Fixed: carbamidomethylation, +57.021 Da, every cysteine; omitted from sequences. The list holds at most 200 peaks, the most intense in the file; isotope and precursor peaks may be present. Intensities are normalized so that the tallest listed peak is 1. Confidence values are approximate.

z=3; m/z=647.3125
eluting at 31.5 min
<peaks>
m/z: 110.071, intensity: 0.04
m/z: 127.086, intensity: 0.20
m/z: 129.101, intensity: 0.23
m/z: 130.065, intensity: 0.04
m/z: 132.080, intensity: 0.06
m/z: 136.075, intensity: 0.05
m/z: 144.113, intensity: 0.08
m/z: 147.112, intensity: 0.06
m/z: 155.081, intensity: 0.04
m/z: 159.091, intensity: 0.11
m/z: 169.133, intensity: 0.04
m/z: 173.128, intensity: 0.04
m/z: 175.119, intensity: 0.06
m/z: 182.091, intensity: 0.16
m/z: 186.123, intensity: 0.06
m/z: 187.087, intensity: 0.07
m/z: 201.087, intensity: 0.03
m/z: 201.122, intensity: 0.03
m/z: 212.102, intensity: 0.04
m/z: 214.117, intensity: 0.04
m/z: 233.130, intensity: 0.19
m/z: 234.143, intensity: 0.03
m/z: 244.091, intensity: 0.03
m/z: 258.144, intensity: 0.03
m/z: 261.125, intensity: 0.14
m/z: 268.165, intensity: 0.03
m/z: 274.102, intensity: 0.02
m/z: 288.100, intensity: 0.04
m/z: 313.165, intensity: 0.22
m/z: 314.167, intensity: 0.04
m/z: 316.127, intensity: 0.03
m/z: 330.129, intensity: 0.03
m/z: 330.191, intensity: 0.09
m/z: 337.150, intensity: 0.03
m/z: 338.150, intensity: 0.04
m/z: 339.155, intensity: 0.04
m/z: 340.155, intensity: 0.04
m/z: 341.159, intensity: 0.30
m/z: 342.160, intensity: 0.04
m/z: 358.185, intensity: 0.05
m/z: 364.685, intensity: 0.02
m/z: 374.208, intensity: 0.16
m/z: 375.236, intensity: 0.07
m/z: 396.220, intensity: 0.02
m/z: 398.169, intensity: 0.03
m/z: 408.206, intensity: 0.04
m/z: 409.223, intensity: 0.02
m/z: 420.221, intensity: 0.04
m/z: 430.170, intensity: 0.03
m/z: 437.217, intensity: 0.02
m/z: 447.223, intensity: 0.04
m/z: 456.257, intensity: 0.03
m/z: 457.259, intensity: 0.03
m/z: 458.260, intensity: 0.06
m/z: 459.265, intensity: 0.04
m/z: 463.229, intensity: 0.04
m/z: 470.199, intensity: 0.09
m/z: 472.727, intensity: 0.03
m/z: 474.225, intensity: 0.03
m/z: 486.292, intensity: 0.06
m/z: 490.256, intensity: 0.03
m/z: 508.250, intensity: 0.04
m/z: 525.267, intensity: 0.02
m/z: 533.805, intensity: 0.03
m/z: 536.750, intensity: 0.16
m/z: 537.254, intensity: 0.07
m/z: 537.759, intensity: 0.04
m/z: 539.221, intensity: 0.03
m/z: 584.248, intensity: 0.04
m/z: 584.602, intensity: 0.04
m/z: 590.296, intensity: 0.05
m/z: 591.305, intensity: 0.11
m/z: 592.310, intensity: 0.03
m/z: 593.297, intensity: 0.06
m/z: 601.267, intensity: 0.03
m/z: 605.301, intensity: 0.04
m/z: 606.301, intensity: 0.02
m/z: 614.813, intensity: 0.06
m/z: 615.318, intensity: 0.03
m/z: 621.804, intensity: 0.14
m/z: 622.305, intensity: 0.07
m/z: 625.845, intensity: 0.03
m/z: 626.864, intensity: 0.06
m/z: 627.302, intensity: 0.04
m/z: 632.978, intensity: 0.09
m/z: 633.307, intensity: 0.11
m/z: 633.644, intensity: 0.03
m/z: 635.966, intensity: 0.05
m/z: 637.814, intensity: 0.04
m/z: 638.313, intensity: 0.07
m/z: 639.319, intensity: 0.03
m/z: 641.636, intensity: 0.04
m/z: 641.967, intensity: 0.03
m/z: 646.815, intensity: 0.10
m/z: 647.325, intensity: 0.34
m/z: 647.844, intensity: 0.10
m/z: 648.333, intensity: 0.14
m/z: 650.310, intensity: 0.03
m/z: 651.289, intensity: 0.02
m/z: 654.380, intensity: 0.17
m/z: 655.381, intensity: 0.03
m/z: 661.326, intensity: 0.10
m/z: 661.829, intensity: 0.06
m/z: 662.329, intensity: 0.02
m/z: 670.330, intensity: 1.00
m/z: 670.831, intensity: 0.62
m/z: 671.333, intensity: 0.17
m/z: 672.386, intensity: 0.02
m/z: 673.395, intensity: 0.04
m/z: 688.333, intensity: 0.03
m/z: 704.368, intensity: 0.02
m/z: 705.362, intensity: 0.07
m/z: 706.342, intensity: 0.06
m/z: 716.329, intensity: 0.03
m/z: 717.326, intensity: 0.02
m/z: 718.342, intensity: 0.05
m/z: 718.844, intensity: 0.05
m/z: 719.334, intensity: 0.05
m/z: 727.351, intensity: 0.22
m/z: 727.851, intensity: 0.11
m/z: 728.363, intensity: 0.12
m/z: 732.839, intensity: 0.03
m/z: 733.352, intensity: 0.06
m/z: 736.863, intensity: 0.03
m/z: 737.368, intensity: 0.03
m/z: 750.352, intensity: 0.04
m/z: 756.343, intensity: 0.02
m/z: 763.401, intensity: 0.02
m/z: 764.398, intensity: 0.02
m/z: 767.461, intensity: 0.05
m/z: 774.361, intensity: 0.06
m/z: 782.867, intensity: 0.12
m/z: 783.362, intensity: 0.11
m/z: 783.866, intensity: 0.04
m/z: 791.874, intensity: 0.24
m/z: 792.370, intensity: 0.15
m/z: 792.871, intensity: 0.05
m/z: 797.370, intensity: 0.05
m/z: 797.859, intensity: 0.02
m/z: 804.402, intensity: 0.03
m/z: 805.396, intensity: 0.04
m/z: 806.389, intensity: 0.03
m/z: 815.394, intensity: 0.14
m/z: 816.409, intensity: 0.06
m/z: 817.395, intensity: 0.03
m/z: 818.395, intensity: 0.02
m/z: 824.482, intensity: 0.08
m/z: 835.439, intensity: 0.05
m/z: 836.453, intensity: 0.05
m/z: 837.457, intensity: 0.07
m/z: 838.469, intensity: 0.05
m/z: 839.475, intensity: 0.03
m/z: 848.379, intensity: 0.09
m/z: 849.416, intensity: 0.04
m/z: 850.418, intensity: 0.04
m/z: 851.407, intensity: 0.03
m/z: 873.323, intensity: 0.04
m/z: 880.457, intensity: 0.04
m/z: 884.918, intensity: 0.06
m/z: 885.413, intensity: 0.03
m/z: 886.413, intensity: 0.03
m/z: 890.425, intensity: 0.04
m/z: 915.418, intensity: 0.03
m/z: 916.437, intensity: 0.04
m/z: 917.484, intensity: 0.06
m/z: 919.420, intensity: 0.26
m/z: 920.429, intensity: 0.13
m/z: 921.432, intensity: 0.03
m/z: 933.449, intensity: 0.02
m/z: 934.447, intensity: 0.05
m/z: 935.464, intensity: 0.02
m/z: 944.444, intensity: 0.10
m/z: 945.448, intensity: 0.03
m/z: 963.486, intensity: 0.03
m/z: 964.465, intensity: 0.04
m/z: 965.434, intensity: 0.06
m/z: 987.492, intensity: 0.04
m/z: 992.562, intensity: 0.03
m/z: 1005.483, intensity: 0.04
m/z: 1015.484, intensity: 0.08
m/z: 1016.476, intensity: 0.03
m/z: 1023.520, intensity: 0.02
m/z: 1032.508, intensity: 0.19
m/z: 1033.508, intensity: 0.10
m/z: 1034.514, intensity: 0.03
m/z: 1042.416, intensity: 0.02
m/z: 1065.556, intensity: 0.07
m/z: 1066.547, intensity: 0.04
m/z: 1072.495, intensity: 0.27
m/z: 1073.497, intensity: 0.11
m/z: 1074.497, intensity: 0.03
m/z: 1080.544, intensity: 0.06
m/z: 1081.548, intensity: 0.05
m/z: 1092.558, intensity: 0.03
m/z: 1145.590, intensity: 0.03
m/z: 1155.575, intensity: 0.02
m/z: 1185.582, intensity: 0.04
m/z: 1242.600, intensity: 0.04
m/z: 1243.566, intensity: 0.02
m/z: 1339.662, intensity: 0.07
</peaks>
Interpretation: K(+43.01)WENPGLGAESHTDSLR
Certainty: 90%
Mods: carbamylation on K1
Chemical formula: C82H126N26O29
Calculated monoisotopic mass: 1938.9184 Da
Cleavages seen: 15 of 16
Species: Homo sapiens
Measured neutral mass: 1938.916 Da
Stretches of unproven order: S15-L16
Explained peaks:
  110.071 H immonium
  127.086 int PG-CO
  144.113 a1
  155.081 int PG
  159.091 W immonium
  173.128 int SL-CO
  175.119 y1
  201.087 int AE
  201.122 int SL
  212.102 int NP
  244.091 int EN
  268.165 int PGL
  316.127 int WE
  330.191 a2
  341.159 b2-NH3
  342.160 b2-NH3 iso1
  358.185 b2
  364.685 y6^2
  375.236 y3
  396.220 int PGLGA
  398.169 int ENPG
  408.206 y7^2
  430.170 int WEN
  463.229 b8^2
  470.199 b3-NH3
  472.727 y8^2
  490.256 y4
  508.250 y9^2
  525.267 int PGLGAE
  536.750 y10^2
  537.254 y10^2 iso1
  537.759 y10^2 iso2
  584.248 b4-NH3
  591.305 y5
  592.310 y5 iso1
  593.297 y11^2
  601.267 b4
  621.804 y12^2
  622.305 y12^2 iso1
  641.636 parent-NH3^3
  641.967 parent-NH3^3 iso1
  661.326 y13-H2O^2
  661.829 y13-H2O^2 iso1
  662.329 y13-H2O^2 iso2
  670.330 y13^2
  670.831 y13^2 iso1
  671.333 y13^2 iso2
  718.342 y14-H2O^2
  718.844 y14-H2O^2 iso1
  727.351 y14^2
  727.851 y14^2 iso1
  774.361 b14-H2O^2
  782.867 y15-H2O^2
  783.362 y15-H2O^2 iso1
  783.866 y15-H2O^2 iso2
  791.874 y15^2
  792.370 y15^2 iso1
  792.871 y15^2 iso2
  815.394 y7
  850.418 b7-H2O
  851.407 b7-NH3
  884.918 y16^2
  885.413 y16^2 iso1
  944.444 y8
  945.448 y8 iso1
  1015.484 y9
  1072.495 y10
  1073.497 y10 iso1
  1074.497 y10 iso2
  1185.582 y11
  1242.600 y12
  1339.662 y13

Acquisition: Sample origin: Homo sapiens. The digest was prepared with trypsin. Instrument: Orbitrap Exploris 480 (fragmentation by HCD).